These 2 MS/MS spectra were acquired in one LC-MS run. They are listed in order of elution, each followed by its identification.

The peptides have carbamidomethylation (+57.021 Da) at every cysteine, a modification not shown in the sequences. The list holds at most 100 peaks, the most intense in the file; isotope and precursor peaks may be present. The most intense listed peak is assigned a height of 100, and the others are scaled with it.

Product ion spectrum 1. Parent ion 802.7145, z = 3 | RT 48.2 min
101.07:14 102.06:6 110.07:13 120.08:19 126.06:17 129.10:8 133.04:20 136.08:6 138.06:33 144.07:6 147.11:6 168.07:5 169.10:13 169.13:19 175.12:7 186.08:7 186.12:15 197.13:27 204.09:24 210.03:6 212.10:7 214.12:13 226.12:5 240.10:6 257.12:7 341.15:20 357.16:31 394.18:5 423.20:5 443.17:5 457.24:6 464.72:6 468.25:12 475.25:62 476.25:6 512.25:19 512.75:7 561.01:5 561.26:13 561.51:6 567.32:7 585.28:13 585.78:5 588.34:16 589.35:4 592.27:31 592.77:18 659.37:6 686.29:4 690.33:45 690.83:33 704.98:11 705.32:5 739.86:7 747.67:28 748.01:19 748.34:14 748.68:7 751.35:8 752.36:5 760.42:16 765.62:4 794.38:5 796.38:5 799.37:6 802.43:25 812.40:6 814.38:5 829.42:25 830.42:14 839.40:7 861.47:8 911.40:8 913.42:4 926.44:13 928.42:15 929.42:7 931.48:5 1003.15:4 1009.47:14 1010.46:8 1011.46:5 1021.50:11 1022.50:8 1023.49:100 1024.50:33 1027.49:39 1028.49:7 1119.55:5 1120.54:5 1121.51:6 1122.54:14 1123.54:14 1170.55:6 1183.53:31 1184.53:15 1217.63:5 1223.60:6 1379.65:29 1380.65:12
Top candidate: NVSCPQLEVPVCPSGFQLSCK
Confidence: very high
Error: +1.6 ppm
Intensity explained: 50%
Residues whose order the peaks leave open: N1-V2, S3-Q6, P10-V11, G15-L18, S19-C20
Identified fragments: Imm-Q = 101.07; Imm-E = 102.06; Imm-F = 120.08; y1-H2O = 129.10; Imm-C(cam) = 133.04; y1 = 147.11; a2 = 186.12; b2 = 214.12; PVC internal = 357.16; y3 = 394.18; b4-H2O = 443.17; PQLE internal = 468.25; FQLS internal = 476.25; y9++ = 512.25; y9++ M+1 = 512.75; PQLEV internal = 567.32; y10++ = 592.27; y10++ M+1 = 592.77; b6 = 686.29; y12++ = 690.33; y12++ M+1 = 690.83; y13++ = 739.86; b7 = 799.37; y7 = 839.40; b8-NH3 = 911.40; y8 = 926.44; b8 = 928.42; b8 M+1 = 929.42; b9-H2O = 1009.47; b9-NH3 = 1010.46; b9-NH3 M+1 = 1011.46; y9 = 1023.49; y9 M+1 = 1024.50; b9 = 1027.49; b9 M+1 = 1028.49; y10 = 1183.53; y10 M+1 = 1184.53; y12 = 1379.65; y12 M+1 = 1380.65

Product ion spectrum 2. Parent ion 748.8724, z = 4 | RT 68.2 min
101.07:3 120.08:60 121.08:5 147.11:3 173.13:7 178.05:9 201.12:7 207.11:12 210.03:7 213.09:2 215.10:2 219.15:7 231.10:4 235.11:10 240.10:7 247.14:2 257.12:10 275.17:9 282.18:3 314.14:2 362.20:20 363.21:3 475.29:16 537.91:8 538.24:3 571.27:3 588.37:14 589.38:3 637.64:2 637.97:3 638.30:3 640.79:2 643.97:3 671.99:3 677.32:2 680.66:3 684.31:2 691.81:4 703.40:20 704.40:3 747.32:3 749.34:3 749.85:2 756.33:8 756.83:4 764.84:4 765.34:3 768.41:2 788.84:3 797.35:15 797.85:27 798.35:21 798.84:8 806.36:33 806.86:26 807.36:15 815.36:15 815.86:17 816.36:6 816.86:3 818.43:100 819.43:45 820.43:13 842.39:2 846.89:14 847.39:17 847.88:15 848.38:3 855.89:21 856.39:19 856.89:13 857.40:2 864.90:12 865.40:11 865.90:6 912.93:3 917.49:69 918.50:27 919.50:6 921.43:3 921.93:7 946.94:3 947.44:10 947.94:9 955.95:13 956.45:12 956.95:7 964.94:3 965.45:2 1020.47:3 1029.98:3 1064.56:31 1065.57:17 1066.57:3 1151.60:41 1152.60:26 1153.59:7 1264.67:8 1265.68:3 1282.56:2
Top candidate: VTDRMDHSKVETETVLSFVDDIISGAK
Confidence: high
Error: -8.5 ppm
Intensity explained: 53%
Residues whose order the peaks leave open: V1-T2, D3-V15, G25-A26
Identified fragments: Imm-F = 120.08; Imm-F M+1 = 121.08; y1 = 147.11; a2 = 173.13; b2 = 201.12; SF-CO internal = 207.11; ET-H2O internal = 213.09; VD internal = 215.10; FV-CO internal = 219.15; ET internal = 231.10; SF internal = 235.11; FV internal = 247.14; y3 = 275.17; y4 = 362.20; y4 M+1 = 363.21; y5 = 475.29; y6 = 588.37; y6 M+1 = 589.38; y7 = 703.40; y7 M+1 = 704.40; y8 = 818.43; y8 M+1 = 819.43; y8 M+2 = 820.43; y9 = 917.49; y9 M+1 = 918.50; y9 M+2 = 919.50; y10 = 1064.56; y10 M+1 = 1065.57; y10 M+2 = 1066.57; y11 = 1151.60; y11 M+1 = 1152.60; y12 = 1264.67; y12 M+1 = 1265.68

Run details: Organism(s): Homo sapiens. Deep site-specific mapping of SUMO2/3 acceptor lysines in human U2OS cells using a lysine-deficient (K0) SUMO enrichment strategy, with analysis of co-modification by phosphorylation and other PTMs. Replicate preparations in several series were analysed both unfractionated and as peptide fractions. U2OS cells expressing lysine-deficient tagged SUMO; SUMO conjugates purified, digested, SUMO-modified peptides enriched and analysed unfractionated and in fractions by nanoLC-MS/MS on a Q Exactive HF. Conditions of this sample: strain: U2OS; material: cells; method: Q Exactive HF; fraction: F5. Enzymatic digestion was performed using trypsin. The method of fragmentation was HCD.